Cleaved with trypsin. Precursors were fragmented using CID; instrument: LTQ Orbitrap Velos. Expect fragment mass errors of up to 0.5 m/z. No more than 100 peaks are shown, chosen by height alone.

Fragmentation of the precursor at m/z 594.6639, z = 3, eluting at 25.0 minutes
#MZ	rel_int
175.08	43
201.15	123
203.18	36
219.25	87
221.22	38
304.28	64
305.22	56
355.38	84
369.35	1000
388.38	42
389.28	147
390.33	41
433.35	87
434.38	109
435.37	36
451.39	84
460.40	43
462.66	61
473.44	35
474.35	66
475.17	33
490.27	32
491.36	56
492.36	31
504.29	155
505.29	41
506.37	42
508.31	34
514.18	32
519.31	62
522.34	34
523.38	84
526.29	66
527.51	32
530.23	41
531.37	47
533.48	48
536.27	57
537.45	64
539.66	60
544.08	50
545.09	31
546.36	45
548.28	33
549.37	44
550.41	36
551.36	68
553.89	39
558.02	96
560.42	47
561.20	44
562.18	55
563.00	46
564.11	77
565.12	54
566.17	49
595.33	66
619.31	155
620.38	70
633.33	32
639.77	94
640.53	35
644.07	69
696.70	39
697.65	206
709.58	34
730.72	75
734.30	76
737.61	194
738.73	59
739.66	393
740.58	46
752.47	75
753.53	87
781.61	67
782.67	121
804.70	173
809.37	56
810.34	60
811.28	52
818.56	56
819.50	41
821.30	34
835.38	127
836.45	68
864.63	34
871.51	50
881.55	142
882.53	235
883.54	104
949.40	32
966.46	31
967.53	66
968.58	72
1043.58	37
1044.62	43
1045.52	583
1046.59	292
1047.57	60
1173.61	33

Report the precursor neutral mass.
Applying (m/z − 1.00728) × 3 yields 1780.970 Da.

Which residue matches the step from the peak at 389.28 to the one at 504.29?
gap=115.01; residue=aspartate (D); residue mass=115.03

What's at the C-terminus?
R (arginine).

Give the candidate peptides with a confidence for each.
{"(itraq8)-K(itraq8)PITDDDVDR": "95%"}

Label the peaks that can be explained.
y1 175.08, b1++ 369.35, y3 389.28, y3 M+1 390.33, y4 504.29, y4 M+1 505.29, y9++ 523.38, y5 619.31, y5 M+1 620.38, b6++ 639.77, b7++ 697.65, a1 709.58, y6 734.30, b1 737.61, b1 M+1 738.73, b9++ 804.70, y7 835.38, y7 M+1 836.45, y9 1045.52, y9 M+1 1046.59

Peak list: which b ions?
b1, b6, b7 and b9.

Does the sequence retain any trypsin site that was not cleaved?
Zero missed sites.

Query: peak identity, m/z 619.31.
The peak at m/z 619.31 is the ion y5, which here means the last 5 residues (DDVDR), charge 1+.

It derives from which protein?
Coatomer subunit beta (Copb1, P23514, Rattus norvegicus), residues 603 to 612.